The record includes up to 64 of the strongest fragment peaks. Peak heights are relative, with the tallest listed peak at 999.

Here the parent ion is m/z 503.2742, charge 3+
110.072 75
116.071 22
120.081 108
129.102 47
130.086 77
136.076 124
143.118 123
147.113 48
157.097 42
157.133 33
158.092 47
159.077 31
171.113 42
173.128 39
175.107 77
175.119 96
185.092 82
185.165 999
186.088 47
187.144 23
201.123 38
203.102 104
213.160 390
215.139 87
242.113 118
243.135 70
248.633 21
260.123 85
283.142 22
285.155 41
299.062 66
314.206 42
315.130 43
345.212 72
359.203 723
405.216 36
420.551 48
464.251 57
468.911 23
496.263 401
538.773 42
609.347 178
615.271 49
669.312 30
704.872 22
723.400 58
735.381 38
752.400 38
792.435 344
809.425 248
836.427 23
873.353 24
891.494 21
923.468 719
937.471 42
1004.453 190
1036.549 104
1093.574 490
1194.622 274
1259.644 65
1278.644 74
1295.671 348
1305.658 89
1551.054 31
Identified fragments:
175.12	y1 +R
359.20	y3 +PS
496.26	y4 +H
248.63	y4^2
609.35	y5 +L
752.40	y6 +E[+14.0157]
809.43	y7 +G
405.22	y7^2
923.47	y8 +N
1036.55	y9 +I
1093.57	y10 +G
1194.62	y11 +T
1295.67	y12 +T
704.87	y13^2 +L
213.16	b2 +VL
314.21	b3 +T
158.09	y1-17
735.38	y6-17
538.77	y10-17^2
1278.64	y12-17
185.17	a2
143.12	int GI-28
157.10	int PS-28
159.08	int TG
171.11	int GI
175.11	int TT-28
185.09	int PS
187.14	int LT-28
203.10	int TT
215.14	int LT
242.11	int TTG-18
260.12	int TTG
285.16	int GIN
315.13	int NGE[+14.0157]
110.07	H immonium
Top hit: VLTTGINGE[+14.0157]LHPSR
Confidence in the match: 90%
Molecular formula: C65H110N20O21
Theoretical neutral mass: 1506.8154 Da
Precursor mass error: -9.7 ppm
Bond coverage: 12 of 13
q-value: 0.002
Observed mass: 1506.801 Da
Residues the ladder does not order: P12-S13

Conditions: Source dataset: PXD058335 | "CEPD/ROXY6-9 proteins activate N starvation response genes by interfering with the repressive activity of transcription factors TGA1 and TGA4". The sample was prepared from Arabidopsis thaliana. Recorded for this sample: strain: Col-0; material: root; treatment: biotin 150 µM, 1 h; extract: streptavidin pull-down of biotinylated proteins. The digesting enzyme was trypsin. Instrument = Q Exactive HF. Fragment m/z values are singly charged equivalents where a charge could be assigned, and as recorded otherwise.